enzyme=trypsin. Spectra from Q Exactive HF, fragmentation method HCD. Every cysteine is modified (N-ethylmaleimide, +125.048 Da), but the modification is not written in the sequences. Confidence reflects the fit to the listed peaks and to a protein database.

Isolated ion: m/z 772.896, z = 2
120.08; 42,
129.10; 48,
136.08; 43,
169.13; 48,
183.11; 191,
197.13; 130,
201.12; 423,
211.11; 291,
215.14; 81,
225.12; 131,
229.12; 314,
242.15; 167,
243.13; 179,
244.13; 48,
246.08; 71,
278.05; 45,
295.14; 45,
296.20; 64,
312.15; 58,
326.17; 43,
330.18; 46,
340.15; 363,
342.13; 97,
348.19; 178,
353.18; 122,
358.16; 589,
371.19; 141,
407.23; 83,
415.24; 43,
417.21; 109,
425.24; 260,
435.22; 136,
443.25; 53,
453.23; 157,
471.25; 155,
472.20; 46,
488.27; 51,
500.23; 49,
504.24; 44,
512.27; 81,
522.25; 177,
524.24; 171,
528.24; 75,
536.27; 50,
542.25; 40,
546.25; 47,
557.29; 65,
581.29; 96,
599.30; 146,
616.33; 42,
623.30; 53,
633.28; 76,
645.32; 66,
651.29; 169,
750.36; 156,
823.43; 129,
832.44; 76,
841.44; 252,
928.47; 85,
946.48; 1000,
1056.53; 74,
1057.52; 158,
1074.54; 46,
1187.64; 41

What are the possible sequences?
EVELQPVVESSK[GG]S
Estimated probability: 99%

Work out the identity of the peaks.
ion	m/z
y8	946.48
b3	358.16
a2	201.12
b3-H2O	340.15
b2	229.12
b2-H2O	211.11
int(PVVE)	425.24
int(EL)	243.13
y2	348.19
y4	522.25
y5	651.29
int(LQ)	242.15
y9-NH3	1057.52
b4-H2O	453.23
y6	750.36
b4	471.25
b5	599.30
int(ELQ)	371.19
y3	435.22
int(EL-H2O)	225.12
int(PV)	197.13
int(ELQ-H2O)	353.18
y3-H2O	417.21
b5-H2O	581.29
y8-H2O	928.47
int(EL-CO)	215.14
int(PVVES)	512.27
y5-H2O	633.28
y9-H2O	1056.53
int(PVV)	296.20
a4	443.25
int(PV-CO)	169.13
int(ESSK[GG])	546.25
y2-H2O	330.18
y9	1074.54
y4-H2O	504.24
y10	1187.64

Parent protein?
UDP-galactose transporter (nstp-5, O02345), residues 378 to 390.

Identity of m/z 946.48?
For m/z 946.48, the assignment is y8: the last 8 residues (PVVESSKS), charge 1+.

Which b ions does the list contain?
b2, b3, b4 and b5.